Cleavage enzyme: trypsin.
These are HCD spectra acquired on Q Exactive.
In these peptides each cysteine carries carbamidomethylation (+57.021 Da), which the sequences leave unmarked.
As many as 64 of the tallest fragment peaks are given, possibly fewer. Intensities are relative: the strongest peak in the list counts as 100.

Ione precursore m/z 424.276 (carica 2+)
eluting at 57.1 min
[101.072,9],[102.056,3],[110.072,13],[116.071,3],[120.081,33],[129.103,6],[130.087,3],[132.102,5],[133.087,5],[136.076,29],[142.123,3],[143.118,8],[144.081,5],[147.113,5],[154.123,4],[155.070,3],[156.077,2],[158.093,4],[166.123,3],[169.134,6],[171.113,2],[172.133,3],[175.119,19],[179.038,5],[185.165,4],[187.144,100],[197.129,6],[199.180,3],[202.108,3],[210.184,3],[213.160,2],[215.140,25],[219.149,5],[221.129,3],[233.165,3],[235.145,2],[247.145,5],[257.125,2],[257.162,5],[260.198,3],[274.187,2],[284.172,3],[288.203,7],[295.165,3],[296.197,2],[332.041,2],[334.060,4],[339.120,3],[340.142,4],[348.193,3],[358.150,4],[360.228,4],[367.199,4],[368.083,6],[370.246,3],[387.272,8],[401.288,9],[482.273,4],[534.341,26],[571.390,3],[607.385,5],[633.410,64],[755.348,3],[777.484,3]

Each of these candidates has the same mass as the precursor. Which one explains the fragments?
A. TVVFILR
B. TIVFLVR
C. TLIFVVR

B - TIVFLVR.

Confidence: 99%
Peak labels: immonium F (120.081) | y1-17 (158.093) | y1 (175.119) | IV-28 internal (185.165) | a2 (187.144) | b2-18 (197.129) | IV internal (213.160) | b2 (215.140) | VF-28 internal (219.149) | VF internal (247.145) | y2-17 (257.162) | y2 (274.187) | b3-18 (296.197) | IVF internal (360.228) | y3-17 (370.246) | y3 (387.272) | y4 (534.341) | y5 (633.410)